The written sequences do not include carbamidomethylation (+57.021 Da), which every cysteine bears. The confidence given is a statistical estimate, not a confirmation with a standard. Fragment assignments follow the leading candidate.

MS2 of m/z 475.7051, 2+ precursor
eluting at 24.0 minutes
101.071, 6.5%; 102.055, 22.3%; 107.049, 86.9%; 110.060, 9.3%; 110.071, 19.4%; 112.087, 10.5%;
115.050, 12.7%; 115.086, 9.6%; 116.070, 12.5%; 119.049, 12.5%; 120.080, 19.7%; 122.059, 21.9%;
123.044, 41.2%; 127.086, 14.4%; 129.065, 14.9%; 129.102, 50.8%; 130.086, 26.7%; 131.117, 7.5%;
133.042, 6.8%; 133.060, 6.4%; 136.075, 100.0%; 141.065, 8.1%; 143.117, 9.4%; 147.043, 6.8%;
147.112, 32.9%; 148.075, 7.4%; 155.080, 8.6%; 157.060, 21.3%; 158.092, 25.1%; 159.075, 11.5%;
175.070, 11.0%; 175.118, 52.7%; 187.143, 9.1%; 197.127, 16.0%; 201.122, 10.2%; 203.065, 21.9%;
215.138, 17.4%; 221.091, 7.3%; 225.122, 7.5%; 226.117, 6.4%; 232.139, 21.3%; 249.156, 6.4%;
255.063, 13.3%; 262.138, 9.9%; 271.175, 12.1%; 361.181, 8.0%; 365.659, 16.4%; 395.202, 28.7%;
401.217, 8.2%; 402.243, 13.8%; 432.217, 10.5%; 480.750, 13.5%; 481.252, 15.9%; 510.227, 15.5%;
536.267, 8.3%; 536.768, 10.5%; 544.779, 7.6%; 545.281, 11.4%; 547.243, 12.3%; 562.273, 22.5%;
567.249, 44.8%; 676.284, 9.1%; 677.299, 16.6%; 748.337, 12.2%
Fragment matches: 175.118 y1+ +R; 402.243 y4+ +GGL; 562.273 y5+ +C; 677.299 y6+ +D; 748.337 y7+ +A; 203.065 b2+ +SD; 158.092 y1-NH3+; 271.175 y2-NH3+; 175.070 a2+; 112.087 imm. R-NH3; 133.042 imm. C(cam)
Possible sequences:
#1 SDADCGGLR (very high)
Formula: C35H59N13O16S
Share of listed intensity explained: 18%
Bond coverage: 5 of 8
Protein: Bm5250 (Bm5250, A0A0K0JI47)
Position in protein: 98-106
Taxon: Brugia malayi
Order not fixed by the main ion series: S1-D2, G6-L8

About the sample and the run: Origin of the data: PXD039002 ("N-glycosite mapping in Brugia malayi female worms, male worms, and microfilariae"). This sample is of Brugia malayi origin. Proteolytic enzyme: trypsin. Data were collected with HCD fragmentation on Q Exactive.